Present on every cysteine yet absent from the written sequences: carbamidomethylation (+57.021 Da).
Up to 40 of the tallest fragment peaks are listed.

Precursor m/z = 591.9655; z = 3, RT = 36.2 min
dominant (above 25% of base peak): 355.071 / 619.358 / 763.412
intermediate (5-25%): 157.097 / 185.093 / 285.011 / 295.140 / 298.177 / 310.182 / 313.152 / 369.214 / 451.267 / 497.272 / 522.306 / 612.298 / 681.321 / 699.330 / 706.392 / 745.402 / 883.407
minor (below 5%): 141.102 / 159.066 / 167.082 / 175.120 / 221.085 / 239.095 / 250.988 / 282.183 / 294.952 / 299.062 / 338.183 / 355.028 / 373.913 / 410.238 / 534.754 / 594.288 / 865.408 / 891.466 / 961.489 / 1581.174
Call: SPLAQDSPSQGSPALYR
Confidence: 98%
Theoretical neutral mass: 1772.8693 Da | Mass error: +3.0 ppm | Explained intensity: 71% | Bonds covered: 14 of 16 | Protein: Cell division cycle-associated protein 2 (CDCA2, Q69YH5) | Precursor neutral mass: 1772.875 Da | Residues whose order the peaks leave open: S1-P2, P8-S9
Marked peaks: 157.097 (a2), 167.082 (b2-H2O), 175.120 (y1), 185.093 (b2), 282.183 (internal PLA), 295.140 (internal PSQ-H2O), 298.177 (b3), 310.182 (y5^2+), 313.152 (internal PSQ), 338.183 (y2), 369.214 (b4), 410.238 (internal PLAQ), 451.267 (y3), 497.272 (b5), 522.306 (y4), 594.288 (b6-H2O), 612.298 (b6), 619.358 (y5), 681.321 (b7-H2O), 699.330 (b7), 706.392 (y6), 745.402 (y7-H2O), 763.412 (y7), 865.408 (b9-H2O), 891.466 (y8)

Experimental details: The material is from Homo sapiens. Proteins were proteolysed with trypsin. Fragmentation was done with HCD.